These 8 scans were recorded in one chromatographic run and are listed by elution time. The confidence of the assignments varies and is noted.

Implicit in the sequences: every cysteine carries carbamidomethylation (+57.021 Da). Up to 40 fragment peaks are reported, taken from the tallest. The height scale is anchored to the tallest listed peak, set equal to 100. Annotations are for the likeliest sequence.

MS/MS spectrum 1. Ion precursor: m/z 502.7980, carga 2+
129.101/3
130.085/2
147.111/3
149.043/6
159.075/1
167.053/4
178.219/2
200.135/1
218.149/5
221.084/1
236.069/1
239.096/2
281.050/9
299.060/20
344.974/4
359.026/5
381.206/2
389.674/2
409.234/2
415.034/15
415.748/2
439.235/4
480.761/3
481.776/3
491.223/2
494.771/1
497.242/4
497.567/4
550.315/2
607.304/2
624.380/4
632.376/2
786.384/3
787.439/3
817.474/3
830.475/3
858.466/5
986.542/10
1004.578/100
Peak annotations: y1 147.111; y2 218.149; y3 381.206; y5 607.304; b5 624.380; b6 787.439; b7 858.466; y1-H2O 129.101; y1-NH3 130.085; y7-H2O 830.475; y7-H2O(2+) 415.748; precursor 1004.578
Best candidate: RLKPEYAK, probability 90%
Modifications: none; Chemical formula: C46H77N13O12; Calculated mass: 1003.5815 Da; Backbone bonds with an ion: 4 of 7; Order not shown by the fragments: R1-K3, P4-E5

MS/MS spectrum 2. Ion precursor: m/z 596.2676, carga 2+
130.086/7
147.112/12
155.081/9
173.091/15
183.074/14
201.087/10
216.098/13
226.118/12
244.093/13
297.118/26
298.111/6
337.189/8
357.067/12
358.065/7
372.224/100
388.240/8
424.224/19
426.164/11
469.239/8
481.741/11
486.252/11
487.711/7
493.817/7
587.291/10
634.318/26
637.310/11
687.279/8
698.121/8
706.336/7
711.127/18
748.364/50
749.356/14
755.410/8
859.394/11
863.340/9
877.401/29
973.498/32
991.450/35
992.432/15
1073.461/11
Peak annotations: y1 147.112; y3 372.224; y5 634.318; y6 748.364; y7 877.401; y8 991.450; b2 201.087; y1-NH3 130.086; y4-H2O 469.239; y7-H2O 859.394; y8-NH3(2+) 487.711; b2-H2O 183.074; b3-H2O 297.118; b4-H2O 426.164; b6-H2O 687.279; a2 173.091; internal-NE-CO 216.098; internal-PQ 226.118; internal-NE 244.093
Best candidate: EANENFDPQK, probability 99%
Modifications: none; Chemical formula: C50H74N14O20; Calculated mass: 1190.5204 Da; Backbone bonds with an ion: 6 of 9; Order not shown by the fragments: E1-A2, F6-D7, P8-Q9

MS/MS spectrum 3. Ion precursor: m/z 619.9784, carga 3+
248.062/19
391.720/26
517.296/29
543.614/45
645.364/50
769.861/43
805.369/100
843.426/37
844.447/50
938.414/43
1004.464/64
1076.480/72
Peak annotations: y6 645.364; y7(2+) 391.720; b9 1076.480
Best candidate: NDTREDVFVHQSAIAR, probability 60%

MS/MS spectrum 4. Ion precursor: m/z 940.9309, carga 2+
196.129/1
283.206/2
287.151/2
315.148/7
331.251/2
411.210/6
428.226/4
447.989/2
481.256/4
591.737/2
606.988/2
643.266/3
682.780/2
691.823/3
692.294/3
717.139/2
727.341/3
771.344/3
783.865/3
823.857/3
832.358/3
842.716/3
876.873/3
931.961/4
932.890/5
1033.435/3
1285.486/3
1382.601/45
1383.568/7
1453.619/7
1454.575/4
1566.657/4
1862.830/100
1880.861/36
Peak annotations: y11(2+) 643.266; y12 1382.601; y13 1453.619; y14(2+) 783.865; b2 315.148; b3 428.226; b14(2+) 832.358; b3-NH3 411.210; b4-H2O 481.256; b14-NH3(2+) 823.857; a2 287.151; precursor 1880.861
Best candidate: QWIAPHDFDHSEAEAK, probability 90%
Modifications: none; Chemical formula: C84H117N23O27; Calculated mass: 1879.8489 Da; Backbone bonds with an ion: 5 of 15; Order not shown by the fragments: Q1-W2, H6-E14, A15-K16

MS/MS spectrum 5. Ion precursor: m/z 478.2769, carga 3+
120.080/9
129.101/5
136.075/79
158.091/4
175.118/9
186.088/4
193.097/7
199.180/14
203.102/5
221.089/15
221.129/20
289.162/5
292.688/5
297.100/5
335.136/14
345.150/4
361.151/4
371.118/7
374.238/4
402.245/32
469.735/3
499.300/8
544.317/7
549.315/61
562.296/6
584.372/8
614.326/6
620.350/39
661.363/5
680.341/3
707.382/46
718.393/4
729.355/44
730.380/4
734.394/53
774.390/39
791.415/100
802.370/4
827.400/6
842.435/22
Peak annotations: y3 374.238; y5 584.372; y5(2+) 292.688; b4 562.296; b5 661.363; y1-H2O 129.101; imm(Y) 136.075
Best candidate: LREYVTSPIINK, probability 90%
Modifications: none; Chemical formula: C65H109N17O19; Calculated mass: 1431.8086 Da; Backbone bonds with an ion: 4 of 11; Order not shown by the fragments: L1-Y4, T6-S7, P8-I9, I10-K12
Probably mixed in: YGNAFLNR, charge 2, m/z 477.74; its peaks: y1 175.118; b2 221.089; y2 289.162; b3 335.136; y3 402.245; y4 549.315; y5 620.350; y6 734.394; y7 791.415

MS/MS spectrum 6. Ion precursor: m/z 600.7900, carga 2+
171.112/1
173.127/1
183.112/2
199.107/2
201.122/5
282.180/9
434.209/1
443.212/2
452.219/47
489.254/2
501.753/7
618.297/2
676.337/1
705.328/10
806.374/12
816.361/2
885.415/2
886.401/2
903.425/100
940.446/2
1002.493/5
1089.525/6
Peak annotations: y6 676.337; y8 940.446
Best candidate: IM[+15.9949]YTPFEAGR, probability 60%

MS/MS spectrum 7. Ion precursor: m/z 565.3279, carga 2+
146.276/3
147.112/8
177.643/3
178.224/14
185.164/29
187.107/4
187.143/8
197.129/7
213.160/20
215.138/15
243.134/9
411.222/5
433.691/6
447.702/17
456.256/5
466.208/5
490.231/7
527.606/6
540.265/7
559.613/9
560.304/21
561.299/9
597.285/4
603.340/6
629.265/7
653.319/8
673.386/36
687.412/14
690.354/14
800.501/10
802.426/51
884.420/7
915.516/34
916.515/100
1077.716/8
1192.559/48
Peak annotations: y1 147.112; y6 560.304; y7 673.386; y8 802.426; y9 915.516; b2 215.138; b2-H2O 197.129; a2 187.143
Best candidate: LTLELPSGTAK, probability 99%
Modifications: none; Chemical formula: C50H88N12O17; Calculated mass: 1128.6390 Da; Backbone bonds with an ion: 5 of 10; Order not shown by the fragments: L1-T2, P6-A10

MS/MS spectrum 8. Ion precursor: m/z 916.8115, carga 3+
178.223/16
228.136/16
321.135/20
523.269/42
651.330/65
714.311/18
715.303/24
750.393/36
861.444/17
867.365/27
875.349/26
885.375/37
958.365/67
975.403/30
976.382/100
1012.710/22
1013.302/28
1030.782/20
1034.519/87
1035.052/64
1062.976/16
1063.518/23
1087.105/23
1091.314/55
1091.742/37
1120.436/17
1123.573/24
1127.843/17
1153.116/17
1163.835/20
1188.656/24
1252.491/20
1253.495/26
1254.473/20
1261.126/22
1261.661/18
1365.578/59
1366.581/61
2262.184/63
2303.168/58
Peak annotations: y16(2+) 861.444; y20(2+) 1123.573; y21 2303.168; y23(2+) 1261.126; b2 228.136
Best candidate: VQAFGPWLQPGVRPNAATHFNVDAR, probability 60%

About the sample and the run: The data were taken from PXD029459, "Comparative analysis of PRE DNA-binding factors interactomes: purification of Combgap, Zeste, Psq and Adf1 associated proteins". Sample origin: Drosophila melanogaster. Conditions of this sample: strain: S2 cells; material: nuclear extract; extract: immunoprecipitation eluate. The peptides result from digestion with trypsin. The measurements were made on Orbitrap Fusion Lumos.